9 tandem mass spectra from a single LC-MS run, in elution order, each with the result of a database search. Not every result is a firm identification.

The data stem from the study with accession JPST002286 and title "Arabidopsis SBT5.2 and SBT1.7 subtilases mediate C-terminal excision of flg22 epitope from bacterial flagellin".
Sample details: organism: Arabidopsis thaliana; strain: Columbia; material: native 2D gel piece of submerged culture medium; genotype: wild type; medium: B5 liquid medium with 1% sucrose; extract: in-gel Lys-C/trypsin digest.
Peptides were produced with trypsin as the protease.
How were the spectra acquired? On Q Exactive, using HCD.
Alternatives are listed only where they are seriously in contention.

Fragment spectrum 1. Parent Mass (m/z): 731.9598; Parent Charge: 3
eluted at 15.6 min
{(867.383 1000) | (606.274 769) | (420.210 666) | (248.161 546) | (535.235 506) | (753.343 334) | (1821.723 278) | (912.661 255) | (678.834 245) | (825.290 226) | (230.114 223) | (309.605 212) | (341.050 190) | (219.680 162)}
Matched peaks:
| m/z | ion |
|---|---|
| 248.16 | y2 |
| 420.21 | y4 |
| 535.24 | y5 |
| 606.27 | y6 |
| 753.34 | y7 |
| 867.38 | y8 |
| 230.11 | internal TQ |
Best hit: AGYDNC[Carbamidomethyl]DSSGATQNFADGDTK
Certainty: highly likely
Matched intensity: 72%; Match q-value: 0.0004

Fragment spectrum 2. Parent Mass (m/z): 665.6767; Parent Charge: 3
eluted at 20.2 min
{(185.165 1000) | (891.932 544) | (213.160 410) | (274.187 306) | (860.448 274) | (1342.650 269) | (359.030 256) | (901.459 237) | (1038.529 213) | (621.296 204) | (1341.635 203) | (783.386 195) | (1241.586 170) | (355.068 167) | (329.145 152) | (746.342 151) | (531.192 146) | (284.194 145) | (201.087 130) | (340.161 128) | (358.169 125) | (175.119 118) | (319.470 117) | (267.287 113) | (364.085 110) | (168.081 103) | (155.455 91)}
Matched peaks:
| m/z | ion |
|---|---|
| 175.12 | y1 |
| 274.19 | y2 |
| 1038.53 | y9 |
| 1341.64 | y12 |
| 891.93 | y16²⁺ |
| 213.16 | b2 |
| 284.19 | b3 |
| 783.39 | y14-NH3²⁺ |
| 185.17 | a2 |
| 201.09 | internal AE |
| 329.15 | internal AEQ |
| 1342.65 | y12 M+1 |
Best hit: IVAEQLTSDHNAALEEVR
Certainty: highly likely
Matched intensity: 61%; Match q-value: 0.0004

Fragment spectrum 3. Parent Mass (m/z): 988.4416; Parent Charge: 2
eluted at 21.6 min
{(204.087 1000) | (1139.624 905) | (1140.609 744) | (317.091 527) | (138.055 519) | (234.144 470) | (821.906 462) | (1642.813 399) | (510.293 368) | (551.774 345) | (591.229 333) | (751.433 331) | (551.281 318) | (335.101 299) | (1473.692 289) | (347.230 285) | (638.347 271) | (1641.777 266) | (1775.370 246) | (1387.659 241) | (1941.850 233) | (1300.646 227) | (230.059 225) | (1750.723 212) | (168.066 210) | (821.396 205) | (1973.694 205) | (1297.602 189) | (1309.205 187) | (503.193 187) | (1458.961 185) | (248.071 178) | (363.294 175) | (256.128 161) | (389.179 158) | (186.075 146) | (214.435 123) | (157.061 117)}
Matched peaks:
| m/z | ion |
|---|---|
| 234.14 | y2 |
| 347.23 | y3 |
| 510.29 | y4 |
| 638.35 | y5 |
| 751.43 | y6 |
| 1139.62 | y9 |
| 1473.69 | y12 |
| 1641.78 | y14 |
| 821.40 | y14²⁺ |
| 248.07 | b2 |
| 335.10 | b3 |
| 503.19 | b5 |
| 230.06 | b2-H2O |
| 317.09 | b3-H2O |
| 256.13 | internal SPA |
| 389.18 | internal PYQ |
Best hit: C[Carbamidomethyl]SSPASSC[Carbamidomethyl]PYQIQYLSK
Certainty: highly likely
Matched intensity: 43%; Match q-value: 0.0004

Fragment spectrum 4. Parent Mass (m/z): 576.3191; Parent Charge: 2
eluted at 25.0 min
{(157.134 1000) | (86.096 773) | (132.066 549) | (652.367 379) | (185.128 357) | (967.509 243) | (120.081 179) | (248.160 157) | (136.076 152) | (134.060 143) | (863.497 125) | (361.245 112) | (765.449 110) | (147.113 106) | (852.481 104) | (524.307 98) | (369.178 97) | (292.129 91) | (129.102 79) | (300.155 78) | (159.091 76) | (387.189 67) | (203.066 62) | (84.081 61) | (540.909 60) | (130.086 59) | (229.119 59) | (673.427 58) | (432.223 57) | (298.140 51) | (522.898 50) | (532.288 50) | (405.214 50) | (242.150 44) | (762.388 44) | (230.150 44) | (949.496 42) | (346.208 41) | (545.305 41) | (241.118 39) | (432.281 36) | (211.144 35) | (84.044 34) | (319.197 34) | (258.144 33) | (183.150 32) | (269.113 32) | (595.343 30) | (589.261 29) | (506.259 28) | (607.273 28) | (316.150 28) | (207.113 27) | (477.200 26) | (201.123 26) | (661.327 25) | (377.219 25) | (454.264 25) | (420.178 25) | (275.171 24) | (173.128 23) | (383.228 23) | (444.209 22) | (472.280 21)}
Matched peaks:
| m/z | ion |
|---|---|
| 147.11 | y1 |
| 652.37 | y6 |
| 765.45 | y7 |
| 383.23 | y7²⁺ |
| 852.48 | y8 |
| 300.16 | b3 |
| 387.19 | b4 |
| 129.10 | y1-H2O |
| 130.09 | y1-NH3 |
| 369.18 | b4-H2O |
| 185.13 | a2 |
| 84.08 | imm(K-NH3) |
| 86.10 | imm(L/I) |
| 120.08 | imm(F) |
Best hit: [Acetyl]-AVSSLAFSSLK
Certainty: highly likely
Matched intensity: 37%; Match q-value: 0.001

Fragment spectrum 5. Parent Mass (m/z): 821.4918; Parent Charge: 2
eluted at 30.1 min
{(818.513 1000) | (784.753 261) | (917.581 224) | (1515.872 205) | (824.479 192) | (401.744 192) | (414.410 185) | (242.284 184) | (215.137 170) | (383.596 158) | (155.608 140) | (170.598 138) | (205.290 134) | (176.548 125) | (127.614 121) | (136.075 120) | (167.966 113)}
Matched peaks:
| m/z | ion |
|---|---|
| 818.51 | y8 |
| 917.58 | y9 |
| 824.48 | b8 |
Best hit: FPGNPVLVPPPGILPK
Certainty: about even

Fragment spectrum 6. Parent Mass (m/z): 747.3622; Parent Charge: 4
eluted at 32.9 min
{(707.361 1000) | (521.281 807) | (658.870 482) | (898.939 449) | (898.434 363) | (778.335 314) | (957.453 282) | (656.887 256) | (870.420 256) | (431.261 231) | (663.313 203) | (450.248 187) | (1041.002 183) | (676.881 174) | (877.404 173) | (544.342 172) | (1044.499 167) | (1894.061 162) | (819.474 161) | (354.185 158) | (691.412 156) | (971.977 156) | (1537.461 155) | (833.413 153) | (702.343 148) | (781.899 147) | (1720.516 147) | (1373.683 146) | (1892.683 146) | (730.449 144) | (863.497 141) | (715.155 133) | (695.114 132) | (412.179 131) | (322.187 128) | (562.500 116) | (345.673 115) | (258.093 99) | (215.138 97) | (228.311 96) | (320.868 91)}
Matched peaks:
| m/z | ion |
|---|---|
| 322.19 | y2 |
| 450.25 | y3 |
| 521.28 | y4 |
| 707.36 | y5 |
| 354.19 | y5²⁺ |
| 870.42 | y6 |
| 957.45 | y7 |
| 1044.50 | y8 |
| 898.43 | b17²⁺ |
| 971.98 | b18²⁺ |
| 345.67 | y5-NH3²⁺ |
| 412.18 | b8-NH3²⁺ |
| 215.14 | internal LT |
| 898.94 | b17²⁺ M+1 |
Best hit: GGPC[Carbamidomethyl]QKPDLTVLHASYAFSSYWAQFR
Certainty: highly likely
Matched intensity: 48%; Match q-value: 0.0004

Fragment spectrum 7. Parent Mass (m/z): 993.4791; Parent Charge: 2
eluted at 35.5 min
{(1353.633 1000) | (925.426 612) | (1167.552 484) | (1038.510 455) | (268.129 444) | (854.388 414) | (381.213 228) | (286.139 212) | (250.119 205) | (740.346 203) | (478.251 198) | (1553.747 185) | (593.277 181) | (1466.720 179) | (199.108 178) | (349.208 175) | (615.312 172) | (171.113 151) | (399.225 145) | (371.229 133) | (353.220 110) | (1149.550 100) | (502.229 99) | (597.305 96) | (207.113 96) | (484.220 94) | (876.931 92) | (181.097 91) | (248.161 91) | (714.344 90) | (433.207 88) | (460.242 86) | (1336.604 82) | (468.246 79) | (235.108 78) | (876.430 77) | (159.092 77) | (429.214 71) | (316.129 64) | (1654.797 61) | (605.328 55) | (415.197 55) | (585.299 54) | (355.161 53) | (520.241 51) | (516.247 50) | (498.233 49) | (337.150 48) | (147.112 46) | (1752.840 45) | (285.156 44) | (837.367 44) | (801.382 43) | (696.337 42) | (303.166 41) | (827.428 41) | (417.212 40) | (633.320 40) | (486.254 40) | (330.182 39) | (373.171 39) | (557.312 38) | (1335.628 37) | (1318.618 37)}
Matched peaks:
| m/z | ion |
|---|---|
| 147.11 | y1 |
| 248.16 | y2 |
| 349.21 | y3 |
| 478.25 | y4 |
| 593.28 | y5 |
| 740.35 | y6 |
| 854.39 | y7 |
| 925.43 | y8 |
| 1038.51 | y9 |
| 1167.55 | y10 |
| 1353.63 | y11 |
| 1466.72 | y12 |
| 1553.75 | y13 |
| 1654.80 | y14 |
| 876.43 | y15²⁺ |
| 235.11 | b2 |
| 433.21 | b4 |
| 520.24 | b5 |
| 633.32 | b6 |
| 460.24 | y4-H2O |
| 837.37 | y7-NH3 |
| 1149.55 | y10-H2O |
| 1335.63 | y11-H2O |
| 1336.60 | y11-NH3 |
| 415.20 | b4-H2O |
| 502.23 | b5-H2O |
| 615.31 | b6-H2O |
| 207.11 | a2 |
| 605.33 | a6 |
| 171.11 | internal PT-CO |
| 181.10 | internal PT-H2O |
| 199.11 | internal PT |
| 268.13 | internal SPT-H2O |
| 286.14 | internal SPT |
| 316.13 | internal WE |
| 373.17 | internal SPTS |
| 399.23 | internal PTSI |
| 429.21 | internal IWE |
| 516.25 | internal SIWE |
| 585.30 | internal PTSIW |
| 714.34 | internal PTSIWE |
| 159.09 | imm(W) |
| 876.93 | y15²⁺ M+1 |
Best hit: FSPTSIWELANFDETTK
Certainty: almost certain
Matched intensity: 82%; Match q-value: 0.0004

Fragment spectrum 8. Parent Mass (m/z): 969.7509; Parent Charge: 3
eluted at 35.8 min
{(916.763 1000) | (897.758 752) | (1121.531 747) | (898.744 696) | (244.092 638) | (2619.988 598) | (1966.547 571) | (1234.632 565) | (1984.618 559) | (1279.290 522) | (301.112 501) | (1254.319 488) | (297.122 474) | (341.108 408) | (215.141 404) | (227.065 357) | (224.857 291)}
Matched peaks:
| m/z | ion |
|---|---|
| 1121.53 | y10 |
| 1234.63 | y11 |
| 244.09 | b2 |
| 301.11 | b3 |
| 227.07 | b2-NH3 |
| 341.11 | b4-NH3 |
Best hit: DQGGC[Carbamidomethyl]GSC[Carbamidomethyl]WTFSTTGALEAAYHQAFGK
Certainty: about even

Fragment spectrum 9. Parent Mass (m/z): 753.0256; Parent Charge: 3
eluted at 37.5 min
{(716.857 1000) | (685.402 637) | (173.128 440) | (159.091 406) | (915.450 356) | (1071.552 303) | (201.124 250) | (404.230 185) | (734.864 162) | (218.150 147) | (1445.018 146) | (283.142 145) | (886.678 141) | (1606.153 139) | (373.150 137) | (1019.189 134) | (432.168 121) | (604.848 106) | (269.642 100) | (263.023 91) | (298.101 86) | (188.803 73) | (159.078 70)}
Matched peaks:
| m/z | ion |
|---|---|
| 218.15 | y2 |
| 404.23 | y3 |
| 685.40 | y6 |
| 915.45 | y8 |
| 1071.55 | y10 |
| 201.12 | b2 |
| 173.13 | a2 |
| 373.15 | internal EWG |
| 159.09 | imm(W) |
Best hit: SIFYSLC[Carbamidomethyl]EWGVDDPALWAK
Certainty: highly likely
Matched intensity: 53%; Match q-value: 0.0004